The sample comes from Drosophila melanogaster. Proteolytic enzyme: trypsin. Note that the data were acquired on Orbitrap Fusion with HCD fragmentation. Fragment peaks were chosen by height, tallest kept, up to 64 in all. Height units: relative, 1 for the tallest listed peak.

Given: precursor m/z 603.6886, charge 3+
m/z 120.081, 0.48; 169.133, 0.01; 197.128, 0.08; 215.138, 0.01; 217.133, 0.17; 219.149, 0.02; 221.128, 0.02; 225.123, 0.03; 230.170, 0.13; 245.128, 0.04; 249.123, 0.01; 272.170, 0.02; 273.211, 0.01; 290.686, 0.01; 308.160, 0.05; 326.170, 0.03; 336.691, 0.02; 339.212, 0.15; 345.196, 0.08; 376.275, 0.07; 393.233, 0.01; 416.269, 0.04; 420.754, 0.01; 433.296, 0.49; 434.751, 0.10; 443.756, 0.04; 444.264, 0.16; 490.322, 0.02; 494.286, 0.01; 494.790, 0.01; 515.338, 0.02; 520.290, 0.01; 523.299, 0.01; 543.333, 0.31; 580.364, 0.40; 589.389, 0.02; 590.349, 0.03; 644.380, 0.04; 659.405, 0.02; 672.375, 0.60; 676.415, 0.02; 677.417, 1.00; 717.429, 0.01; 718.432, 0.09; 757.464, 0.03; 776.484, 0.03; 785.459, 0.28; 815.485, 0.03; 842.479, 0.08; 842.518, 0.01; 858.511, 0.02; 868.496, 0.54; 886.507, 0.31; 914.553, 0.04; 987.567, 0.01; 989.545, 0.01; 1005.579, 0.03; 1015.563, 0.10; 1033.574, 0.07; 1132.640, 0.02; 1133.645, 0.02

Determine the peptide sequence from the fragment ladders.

With m/z 603.6886 and charge 3+, the precursor has a neutral mass of 1808.044 Da.

y series from the C-terminal end, starting value H2O + H+ (19.018):
y1 376.275: +357.257 = K(+229.16)
y2 433.296: +57.021 = G
y3 580.364: +147.068 = F
y4 677.417: +97.053 = P
y5 776.484: +99.067 = V
Beyond the last y ion, up to the whole peptide (MH+): 1032.57 = a gap that this step does not resolve

b ladder (N-terminus first), start = proton (1.007):
b1 345.196: +344.189 = D with the terminal +229.16
b2 444.264: +99.068 = V
b3 543.333: +99.069 = V
b4 672.375: +129.042 = E
b5 785.459: +113.084 = L/I
b6 886.507: +101.048 = T
b7 1033.574: +147.067 = F
b8 1132.640: +99.066 = V

Assigned peptide [TMT6plex]-DVVELTFVPFGK[TMT6plex], theoretical mass 1808.049 Da. These steps cannot tell L from I.

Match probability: 99%
Annotated peaks:
677.417	y_4
672.375	b_4
868.496	b_6-H2O
433.296	y_2
120.081	imm F
580.364	y_3
886.507	b_6
543.333	b_3
785.459	b_5
217.133	int. PF-CO
444.264	b_2
339.212	y_4 2+
230.170	tag ion
1015.563	b_7-H2O
345.196	b_1
197.128	int. VP
376.275	y_1
1033.574	b_7
644.380	a_4
416.269	a_2
245.128	int. PF
1005.579	a_7
776.484	y_5
757.464	a_5
858.511	a_6
515.338	a_3
221.128	int. TF-CO
1133.645	b_8 M+1
659.405	y_4-H2O
1132.640	b_8
249.123	int. TF
169.133	int. VP-CO
290.686	y_3 2+
215.138	int. LT